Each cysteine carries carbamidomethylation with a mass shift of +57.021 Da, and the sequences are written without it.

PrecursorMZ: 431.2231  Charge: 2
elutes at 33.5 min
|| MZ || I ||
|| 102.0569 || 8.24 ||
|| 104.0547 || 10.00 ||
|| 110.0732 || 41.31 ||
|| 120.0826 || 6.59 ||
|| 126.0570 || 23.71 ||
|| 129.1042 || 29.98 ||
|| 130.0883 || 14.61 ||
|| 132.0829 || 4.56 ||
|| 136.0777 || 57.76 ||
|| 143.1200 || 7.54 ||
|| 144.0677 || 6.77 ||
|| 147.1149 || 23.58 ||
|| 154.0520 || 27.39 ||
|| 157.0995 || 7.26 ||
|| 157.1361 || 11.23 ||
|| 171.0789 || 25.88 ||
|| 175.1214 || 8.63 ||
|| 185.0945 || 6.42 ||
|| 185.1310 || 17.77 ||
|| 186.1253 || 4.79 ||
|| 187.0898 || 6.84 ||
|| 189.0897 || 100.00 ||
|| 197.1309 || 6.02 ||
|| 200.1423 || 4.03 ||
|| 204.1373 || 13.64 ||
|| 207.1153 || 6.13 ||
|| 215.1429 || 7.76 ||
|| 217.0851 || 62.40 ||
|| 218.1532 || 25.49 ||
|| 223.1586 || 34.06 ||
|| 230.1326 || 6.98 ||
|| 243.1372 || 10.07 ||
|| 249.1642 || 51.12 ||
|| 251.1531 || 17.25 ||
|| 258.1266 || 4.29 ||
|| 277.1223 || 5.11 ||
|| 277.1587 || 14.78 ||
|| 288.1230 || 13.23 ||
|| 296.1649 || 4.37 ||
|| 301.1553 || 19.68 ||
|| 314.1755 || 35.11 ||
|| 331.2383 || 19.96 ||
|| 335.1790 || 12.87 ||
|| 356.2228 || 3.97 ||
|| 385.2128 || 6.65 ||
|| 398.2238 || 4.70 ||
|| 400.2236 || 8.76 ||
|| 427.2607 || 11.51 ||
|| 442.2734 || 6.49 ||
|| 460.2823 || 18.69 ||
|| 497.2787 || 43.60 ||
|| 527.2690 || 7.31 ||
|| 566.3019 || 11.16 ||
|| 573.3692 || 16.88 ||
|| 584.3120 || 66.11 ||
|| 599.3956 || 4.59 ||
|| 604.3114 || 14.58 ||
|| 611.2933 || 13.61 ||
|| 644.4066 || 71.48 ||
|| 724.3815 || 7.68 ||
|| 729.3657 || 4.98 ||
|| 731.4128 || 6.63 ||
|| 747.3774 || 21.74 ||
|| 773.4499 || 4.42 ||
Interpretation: HIFEMGK (very high, 99%)
Mods: none | Molecular formula: C39H60N10O10S | Monoisotopic mass: 860.4215 Da | Error: +11.8 ppm | Matched intensity: 21% | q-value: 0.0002 | Observed mass: 860.432 Da | Order taken from the database: none
Interpreted peaks:
ion	m/z
y1	147.1149
y2	204.1373
y3	335.1790
y5	611.2933
y6	724.3815
b2	251.1531
b3	398.2238
b4	527.2690
y1-H2O	129.1042
y1-NH3	130.0883
y2-H2O	186.1253
a2	223.1586
imm E	102.0569
imm M	104.0547
imm H	110.0732
imm F	120.0826
Probably mixed in: SEAIEIAK (2+, m/z 430.75): b2 217.0851, y2 218.1532, b3 288.1230, y3 331.2383, y4 460.2823, y5 573.3692, y6 644.4066, y7 773.4499

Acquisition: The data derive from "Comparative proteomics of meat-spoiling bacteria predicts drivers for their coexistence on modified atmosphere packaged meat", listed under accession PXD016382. Conditions of this sample: material: bacterial cells; medium: meat simulation medium; time: exponential growth phase. The protein sample was treated with trypsin for digestion. How were the spectra acquired? On Q Exactive HF-X, using HCD.